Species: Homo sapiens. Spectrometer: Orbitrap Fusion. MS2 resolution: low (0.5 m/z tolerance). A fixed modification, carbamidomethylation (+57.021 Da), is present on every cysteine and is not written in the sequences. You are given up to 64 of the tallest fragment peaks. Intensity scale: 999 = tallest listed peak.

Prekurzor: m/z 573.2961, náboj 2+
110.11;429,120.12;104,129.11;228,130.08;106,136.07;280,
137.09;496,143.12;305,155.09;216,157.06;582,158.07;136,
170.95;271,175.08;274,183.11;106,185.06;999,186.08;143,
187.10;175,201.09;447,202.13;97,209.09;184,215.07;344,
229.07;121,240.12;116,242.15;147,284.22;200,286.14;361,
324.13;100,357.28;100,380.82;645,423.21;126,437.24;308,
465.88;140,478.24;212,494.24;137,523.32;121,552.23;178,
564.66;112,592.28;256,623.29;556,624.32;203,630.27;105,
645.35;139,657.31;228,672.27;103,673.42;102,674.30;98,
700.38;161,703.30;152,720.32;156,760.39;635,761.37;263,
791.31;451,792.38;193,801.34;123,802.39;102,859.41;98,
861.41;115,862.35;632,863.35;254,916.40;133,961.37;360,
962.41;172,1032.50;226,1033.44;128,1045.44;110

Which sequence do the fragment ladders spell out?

Precursor neutral mass is 1144.578 Da (m/z 573.2961, charge state 2+).

y series from the C-terminal end, starting value H2O + H+ (19.018):
y? 155.09: +136.07 = unidentified residues
y? 478.24: +323.15 = a gap consistent with C(+57.02) + Y, or H + W
y? 592.28: +114.04 = N
y? 720.32: +128.04 = K/Q
y? 791.31: +70.99 = A
y? 862.35: +71.04 = A
y? 961.37: +99.02 = V
y? 1032.50: +71.13 = A
From the last y ion up to MH+: 113.08 = L/I

From a start of one proton (1.007), the b ions read from the N-terminal end:
b2 185.06: +184.05 = a gap consistent with A + L/I, or P + S
b3 284.22: +99.16 = V

Result: LAVAA(K/Q)N[gap 323.15][gap 136.07], incomplete where a mass is shown. Any L could be I.

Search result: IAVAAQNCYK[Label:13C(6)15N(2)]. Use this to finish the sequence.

Gap 323.15 -> C[Carbamidomethyl]Y (323.094)
Gap 136.07 -> K[Label:13C(6)15N(2)] (136.109)
Its calculated mass is 1144.579 Da, and the precursor gives 1144.578.

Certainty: confident
Assigned peaks: Imm-Y = 136.07 | y1-H2O = 137.09 | y1 = 155.09 | a2 = 157.06 | b2 = 185.06 | b3 = 284.22 | y3 = 478.24 | y4 = 592.28 | y5-NH3 = 703.30 | y5 = 720.32 | y6 = 791.31 | y6 iso1 = 792.38 | y7 = 862.35 | y7 iso1 = 863.35 | y8 = 961.37 | y8 iso1 = 962.41 | y9 = 1032.50 | y9 iso1 = 1033.44